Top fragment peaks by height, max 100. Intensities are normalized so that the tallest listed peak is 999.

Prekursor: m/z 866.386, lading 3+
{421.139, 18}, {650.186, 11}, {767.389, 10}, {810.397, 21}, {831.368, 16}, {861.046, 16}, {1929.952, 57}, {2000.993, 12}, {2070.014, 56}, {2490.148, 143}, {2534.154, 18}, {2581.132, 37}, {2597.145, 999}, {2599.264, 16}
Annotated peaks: none made
Likeliest peptide: not identified

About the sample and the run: Biological source: Homo sapiens. Enzyme used for proteolysis: trypsin. Acquired on timsTOF Pro with CID.